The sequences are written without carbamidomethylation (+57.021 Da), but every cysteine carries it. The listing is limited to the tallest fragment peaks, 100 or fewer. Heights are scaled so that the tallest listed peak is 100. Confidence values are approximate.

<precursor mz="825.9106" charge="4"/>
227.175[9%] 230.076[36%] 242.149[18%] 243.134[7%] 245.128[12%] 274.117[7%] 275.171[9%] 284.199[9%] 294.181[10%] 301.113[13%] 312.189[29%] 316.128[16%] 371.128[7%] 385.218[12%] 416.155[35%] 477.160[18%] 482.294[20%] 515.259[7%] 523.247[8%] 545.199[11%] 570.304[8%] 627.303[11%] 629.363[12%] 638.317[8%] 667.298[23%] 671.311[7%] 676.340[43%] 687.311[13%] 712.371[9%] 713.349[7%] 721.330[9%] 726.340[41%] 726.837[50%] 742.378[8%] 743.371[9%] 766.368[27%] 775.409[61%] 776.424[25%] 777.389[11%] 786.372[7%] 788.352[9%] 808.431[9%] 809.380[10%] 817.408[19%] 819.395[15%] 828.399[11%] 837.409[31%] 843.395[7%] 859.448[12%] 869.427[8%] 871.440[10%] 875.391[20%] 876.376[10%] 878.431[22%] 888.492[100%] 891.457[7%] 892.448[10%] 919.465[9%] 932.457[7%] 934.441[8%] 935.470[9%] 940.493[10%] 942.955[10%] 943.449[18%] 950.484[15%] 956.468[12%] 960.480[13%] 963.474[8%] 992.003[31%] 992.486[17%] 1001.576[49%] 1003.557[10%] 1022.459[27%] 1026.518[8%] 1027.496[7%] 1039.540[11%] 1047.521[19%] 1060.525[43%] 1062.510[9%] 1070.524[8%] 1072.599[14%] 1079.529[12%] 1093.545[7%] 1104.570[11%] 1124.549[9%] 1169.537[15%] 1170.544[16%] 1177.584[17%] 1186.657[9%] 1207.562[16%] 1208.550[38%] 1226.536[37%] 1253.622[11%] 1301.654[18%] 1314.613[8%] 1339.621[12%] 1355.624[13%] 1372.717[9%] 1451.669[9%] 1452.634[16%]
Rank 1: NDWETTIENFHVVETLADNAIIVYQTHK
Est. probability: 0.90
Calculated mass: 3299.6099 Da; Share of listed intensity explained: 23%; Bond coverage: 10 of 27; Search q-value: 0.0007; Protein match: Ceramide transfer protein (Cert1, Q9EQG9); Protein positions: 469-496; Measured neutral mass: 3299.613 Da
Annotated peaks: b2 = 230.076, int ADN = 301.113, y3 = 385.218, b3 = 416.155, b4 = 545.199, y5 = 676.340, y6 = 775.409, y7 = 888.492, y8 = 1001.576, y10 = 1186.657, y12 = 1372.717

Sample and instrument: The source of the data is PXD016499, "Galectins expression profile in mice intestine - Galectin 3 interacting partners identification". The sample under study is from Mus musculus. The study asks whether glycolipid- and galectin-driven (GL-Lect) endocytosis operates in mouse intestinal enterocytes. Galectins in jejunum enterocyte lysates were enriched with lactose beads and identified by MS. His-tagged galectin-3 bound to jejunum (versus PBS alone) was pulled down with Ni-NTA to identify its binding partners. Conditions of this sample: strain: C57BL/6; material: jejunum enterocytes. Protein cleavage by trypsin. Fragmentation used: HCD.